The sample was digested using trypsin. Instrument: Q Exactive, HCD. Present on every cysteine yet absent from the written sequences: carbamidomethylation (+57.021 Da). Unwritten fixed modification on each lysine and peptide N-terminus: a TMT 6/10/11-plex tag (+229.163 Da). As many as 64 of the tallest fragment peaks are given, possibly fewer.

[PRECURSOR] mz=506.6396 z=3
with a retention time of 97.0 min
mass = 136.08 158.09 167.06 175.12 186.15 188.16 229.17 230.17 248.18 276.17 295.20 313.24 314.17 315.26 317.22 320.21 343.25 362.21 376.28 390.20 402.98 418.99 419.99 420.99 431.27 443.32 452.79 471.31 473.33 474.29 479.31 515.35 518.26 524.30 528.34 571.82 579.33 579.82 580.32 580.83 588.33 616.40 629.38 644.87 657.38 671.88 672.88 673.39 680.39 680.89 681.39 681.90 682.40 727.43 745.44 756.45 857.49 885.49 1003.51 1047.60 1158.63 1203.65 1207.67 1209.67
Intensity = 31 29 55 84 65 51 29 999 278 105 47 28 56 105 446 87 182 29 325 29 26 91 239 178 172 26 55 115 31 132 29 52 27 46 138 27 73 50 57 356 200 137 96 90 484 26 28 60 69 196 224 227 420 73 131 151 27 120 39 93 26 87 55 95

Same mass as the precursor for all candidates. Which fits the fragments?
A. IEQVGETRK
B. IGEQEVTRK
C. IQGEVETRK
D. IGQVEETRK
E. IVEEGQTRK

It is C, IQGEVETRK. b and y ions matched in the spectrum: 7 for A, 8 for B, 13 for C, 8 for D and 6 for E.

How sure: almost certain, 99%
Explained peaks: 376.28 (y1); 317.22 (y3++); 431.27 (y5++); 1047.60 (y7); 524.30 (y7++); 588.33 (y8++); 343.25 (b1); 471.31 (b2); 528.34 (b3); 657.38 (b4); 756.45 (b5); 885.49 (b6); 571.82 (b8++); 515.35 (y2-NH3); 616.40 (y3-NH3); 745.44 (y4-NH3); 1158.63 (y8-NH3); 579.33 (y8-H2O++); 579.82 (y8-NH3++); 315.26 (a1); 443.32 (a2); 629.38 (a4); 857.49 (a6); 230.17 (cleaved tag); 580.32 (y8-NH3++ M+1)